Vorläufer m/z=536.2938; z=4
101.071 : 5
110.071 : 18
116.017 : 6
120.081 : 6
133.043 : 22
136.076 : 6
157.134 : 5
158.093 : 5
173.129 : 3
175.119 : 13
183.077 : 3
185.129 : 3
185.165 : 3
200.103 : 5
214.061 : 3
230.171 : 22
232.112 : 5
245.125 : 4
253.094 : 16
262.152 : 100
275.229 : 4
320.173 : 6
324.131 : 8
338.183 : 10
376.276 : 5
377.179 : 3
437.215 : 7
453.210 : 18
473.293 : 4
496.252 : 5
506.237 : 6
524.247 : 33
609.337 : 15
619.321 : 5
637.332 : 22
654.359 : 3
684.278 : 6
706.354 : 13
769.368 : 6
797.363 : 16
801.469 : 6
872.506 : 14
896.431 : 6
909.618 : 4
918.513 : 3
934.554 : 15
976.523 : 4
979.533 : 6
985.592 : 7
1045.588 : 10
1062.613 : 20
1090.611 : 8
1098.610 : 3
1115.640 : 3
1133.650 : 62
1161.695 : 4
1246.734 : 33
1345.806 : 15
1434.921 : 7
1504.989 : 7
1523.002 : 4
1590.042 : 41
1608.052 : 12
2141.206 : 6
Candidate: SLHDALC(+57.02)VLAQTVK(+229.16)DSR 99%
Elemental formula: C88[13C]4H157N26[15N]O29S; Calculated monoisotopic mass: 2141.1466 Da; Mass error: -0.2 ppm; Intensity explained: 73%; Backbone bonds with an ion: 12 of 16; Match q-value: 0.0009; Species: Homo sapiens
Fragment assignments:
ion	m/z
imm Q	101.071
imm H	110.071
imm C(cam)	133.043
internal AL-CO	157.134
y1-NH3	158.093
a2	173.129
y1	175.119
internal AL	185.129
internal AQ	200.103
whole tag	230.171
y2-NH3	245.125
internal HD	253.094
y2	262.152
b3-H2O	320.173
internal HDA	324.131
b3	338.183
y3	377.179
internal LHDA	437.215
b4	453.210
internal K(+229.16)D	473.293
b9-H2O++	496.252
b5-H2O	506.237
b5	524.247
a6	609.337
b6-H2O	619.321
b6	637.332
a7	769.368
b7	797.363
b8	896.431
y6	934.554
y7-NH3	1045.588
y7	1062.613
y8-H2O	1115.640
y8	1133.650
y9	1246.734
y10	1345.806

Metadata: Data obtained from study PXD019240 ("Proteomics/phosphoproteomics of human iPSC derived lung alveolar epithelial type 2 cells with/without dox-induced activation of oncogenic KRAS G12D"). The sample was obtained from Homo sapiens. Peptides were generated by digestion with trypsin. These spectra were measured on Q Exactive HF-X. Note that fragments of known charge are reported as if singly charged.